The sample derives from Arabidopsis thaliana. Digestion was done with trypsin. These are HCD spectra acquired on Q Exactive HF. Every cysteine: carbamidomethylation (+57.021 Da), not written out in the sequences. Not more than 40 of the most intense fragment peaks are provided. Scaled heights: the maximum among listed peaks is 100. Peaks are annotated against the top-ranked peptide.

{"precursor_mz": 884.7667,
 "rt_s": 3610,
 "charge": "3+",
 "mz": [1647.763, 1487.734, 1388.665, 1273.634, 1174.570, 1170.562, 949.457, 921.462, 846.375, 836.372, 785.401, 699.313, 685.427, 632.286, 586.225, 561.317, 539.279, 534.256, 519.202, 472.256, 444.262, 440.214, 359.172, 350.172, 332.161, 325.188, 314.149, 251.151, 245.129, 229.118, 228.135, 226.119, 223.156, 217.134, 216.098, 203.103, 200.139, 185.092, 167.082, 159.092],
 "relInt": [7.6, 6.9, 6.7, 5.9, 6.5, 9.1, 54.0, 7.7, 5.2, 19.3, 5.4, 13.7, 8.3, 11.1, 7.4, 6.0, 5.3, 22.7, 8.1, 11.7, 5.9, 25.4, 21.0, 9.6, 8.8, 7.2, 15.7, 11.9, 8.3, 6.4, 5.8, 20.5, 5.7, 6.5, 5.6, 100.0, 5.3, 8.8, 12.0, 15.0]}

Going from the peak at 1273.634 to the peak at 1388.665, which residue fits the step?
The match is aspartate (D): gap 115.031, residue mass 115.027.

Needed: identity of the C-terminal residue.
Serine, S.

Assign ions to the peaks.
203.10 (y2), 949.46 (b8), 440.21 (PQVD internal), 534.26 (y5), 359.17 (PFN internal), 226.12 (PQ internal), 836.37 (b7), 699.31 (PNVCDI internal), 251.15 (b2), 472.26 (PFNI internal), 350.17 (y3), 332.16 (y3-H2O), 185.09 (y2-H2O), 245.13 (PF internal), 519.20 (CPFN internal), 921.46 (a8), 1647.76 (b14), 325.19 (LPN internal), 1487.73 (b13), 1388.67 (b12), 1174.57 (b10), 217.13 (PF-CO internal), 229.12 (DI internal), 561.32 (b5), 1273.63 (b11), 228.14 (QV internal), 223.16 (a2), 200.14 (QV-CO internal), 539.28 (PQVDV internal)

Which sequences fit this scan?
HLPNVCDIPQVDVCPFNIPSFPS
Reliability: high, 99%